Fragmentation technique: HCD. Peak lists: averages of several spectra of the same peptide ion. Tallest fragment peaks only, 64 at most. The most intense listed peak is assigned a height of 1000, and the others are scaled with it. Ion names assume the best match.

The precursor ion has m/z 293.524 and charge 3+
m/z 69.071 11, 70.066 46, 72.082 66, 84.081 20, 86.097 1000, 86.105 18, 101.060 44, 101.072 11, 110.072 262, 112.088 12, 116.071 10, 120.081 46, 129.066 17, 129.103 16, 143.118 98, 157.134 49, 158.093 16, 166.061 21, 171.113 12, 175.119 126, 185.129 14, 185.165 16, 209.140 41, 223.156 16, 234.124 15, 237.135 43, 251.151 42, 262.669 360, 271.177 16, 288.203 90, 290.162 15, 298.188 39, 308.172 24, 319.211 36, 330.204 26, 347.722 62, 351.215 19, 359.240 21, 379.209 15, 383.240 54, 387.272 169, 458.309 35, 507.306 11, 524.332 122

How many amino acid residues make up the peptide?
It has 8 residues.

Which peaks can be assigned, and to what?
y(1) (175.119), y(2) (288.203), y(3) (387.272), y(4) (524.332), y(4)^2 (262.669), y(5)^2 (319.211), y(6)^2 (347.722), y(7)^2 (383.240), b(2) (185.129), y(1)-NH3 (158.093), y(2)-NH3 (271.177), y(4)-NH3 (507.306), a(2) (157.134), AG-CO internal (101.072), AG internal (129.066), GL-CO internal (143.118), GL internal (171.113), HV-CO internal (209.140), LH-CO internal (223.156), HV internal (237.135), LH internal (251.151), GLH internal (308.172), AGLH internal (379.209), imm V (72.082), imm L/I (86.097), imm H (110.072), imm R-NH3 (112.088)

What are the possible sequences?
LAGLHVLR (high, 99%)

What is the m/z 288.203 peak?
That's y(2) at m/z 288.203, in other words the last 2 residues (LR), charge 1+.

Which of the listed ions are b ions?
b2.